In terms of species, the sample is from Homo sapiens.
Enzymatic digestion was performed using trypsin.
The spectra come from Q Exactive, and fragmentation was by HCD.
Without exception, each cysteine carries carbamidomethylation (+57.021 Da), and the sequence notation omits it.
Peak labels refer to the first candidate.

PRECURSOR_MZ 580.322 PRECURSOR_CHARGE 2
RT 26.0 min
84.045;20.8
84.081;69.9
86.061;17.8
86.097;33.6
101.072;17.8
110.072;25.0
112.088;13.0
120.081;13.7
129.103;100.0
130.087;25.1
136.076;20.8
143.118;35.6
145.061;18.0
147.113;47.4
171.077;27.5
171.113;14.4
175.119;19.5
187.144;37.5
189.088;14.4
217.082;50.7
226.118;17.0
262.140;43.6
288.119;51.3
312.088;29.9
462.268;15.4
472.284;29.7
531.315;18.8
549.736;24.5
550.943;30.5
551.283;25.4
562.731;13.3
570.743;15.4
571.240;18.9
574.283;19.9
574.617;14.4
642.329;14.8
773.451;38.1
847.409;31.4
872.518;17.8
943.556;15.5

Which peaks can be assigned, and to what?
147.113 y(1) | 262.140 y(2) | 531.315 y(5) | 773.451 y(7) | 872.518 y(8) | 943.556 y(9) | 472.284 y(9)++ | 217.082 b(2) | 288.119 b(3) | 129.103 y(1)-H2O | 130.087 y(1)-NH3 | 189.088 a(2) | 84.081 immonium K-NH3 | 86.097 immonium L/I

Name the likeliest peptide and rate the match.
TDAVNKGLVDK [firm]